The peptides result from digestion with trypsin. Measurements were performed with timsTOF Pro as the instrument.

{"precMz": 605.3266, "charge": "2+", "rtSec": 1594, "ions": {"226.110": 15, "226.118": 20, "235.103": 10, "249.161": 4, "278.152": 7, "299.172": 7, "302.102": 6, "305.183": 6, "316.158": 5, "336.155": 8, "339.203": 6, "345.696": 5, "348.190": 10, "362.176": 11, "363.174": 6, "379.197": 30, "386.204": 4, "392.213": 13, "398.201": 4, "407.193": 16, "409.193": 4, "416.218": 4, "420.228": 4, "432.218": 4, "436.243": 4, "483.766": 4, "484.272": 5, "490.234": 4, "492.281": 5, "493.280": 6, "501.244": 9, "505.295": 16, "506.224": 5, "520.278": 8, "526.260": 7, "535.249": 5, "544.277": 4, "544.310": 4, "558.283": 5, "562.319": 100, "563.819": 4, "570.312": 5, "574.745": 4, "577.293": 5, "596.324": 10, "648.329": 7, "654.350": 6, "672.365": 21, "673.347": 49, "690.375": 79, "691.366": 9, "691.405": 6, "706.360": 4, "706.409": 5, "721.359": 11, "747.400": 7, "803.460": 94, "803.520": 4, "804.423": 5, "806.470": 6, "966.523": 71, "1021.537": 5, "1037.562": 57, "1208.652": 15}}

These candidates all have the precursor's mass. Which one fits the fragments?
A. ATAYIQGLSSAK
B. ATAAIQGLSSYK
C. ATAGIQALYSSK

Answer: A
Matches among the b and y ions: 13 for A, 4 for B and 3 for C.

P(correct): 99%
Ion assignments:
b3-H2O	226.12
internal IQG	299.17
y3	305.18
internal TAY	336.16
y7++	345.70
internal AYI	348.19
a4	379.20
internal QGLS	386.20
y4	392.21
b4	407.19
y9++	483.77
y9++ isotope	484.27
a5	492.28
y5	505.30
b5	520.28
y6-H2O	544.31
y6	562.32
precursor-H2O++	596.32
b6	648.33
y7-H2O	672.37
y7-NH3	673.35
y7	690.38
y8	803.46
y9	966.52
y10	1037.56